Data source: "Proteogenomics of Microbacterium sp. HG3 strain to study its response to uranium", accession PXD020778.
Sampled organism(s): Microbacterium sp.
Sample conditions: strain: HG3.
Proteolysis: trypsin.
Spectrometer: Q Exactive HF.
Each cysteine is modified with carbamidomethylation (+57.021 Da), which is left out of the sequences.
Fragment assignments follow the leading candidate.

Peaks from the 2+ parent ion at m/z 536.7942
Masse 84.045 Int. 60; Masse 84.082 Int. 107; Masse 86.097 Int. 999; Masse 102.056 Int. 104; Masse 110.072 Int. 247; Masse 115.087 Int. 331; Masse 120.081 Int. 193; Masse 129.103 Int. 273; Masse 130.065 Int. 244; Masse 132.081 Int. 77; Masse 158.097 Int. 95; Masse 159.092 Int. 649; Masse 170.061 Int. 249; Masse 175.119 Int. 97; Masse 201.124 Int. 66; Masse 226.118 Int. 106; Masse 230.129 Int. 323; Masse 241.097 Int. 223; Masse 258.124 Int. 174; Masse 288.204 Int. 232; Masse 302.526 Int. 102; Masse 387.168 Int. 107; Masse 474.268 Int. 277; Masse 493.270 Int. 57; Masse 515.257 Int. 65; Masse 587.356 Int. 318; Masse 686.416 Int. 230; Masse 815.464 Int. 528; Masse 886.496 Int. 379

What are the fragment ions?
{"175.119": "y1", "288.204": "y2", "474.268": "y4", "587.356": "y5", "686.416": "y6", "815.464": "y7", "886.496": "y8", "258.124": "b2", "387.168": "b3", "230.129": "a2", "84.045": "imm E-H2O", "86.097": "imm L/I", "102.056": "imm E", "159.092": "imm W"}

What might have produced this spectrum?
WAEVLGELR
Reliability: 99%

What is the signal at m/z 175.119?
It is y1 at m/z 175.119: the last residue (R), charge 1+.

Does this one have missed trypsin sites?
The peptide contains none.

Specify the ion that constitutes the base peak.
The identity of the m/z 86.097 peak is imm L/I: the immonium ion of leucine or isoleucine.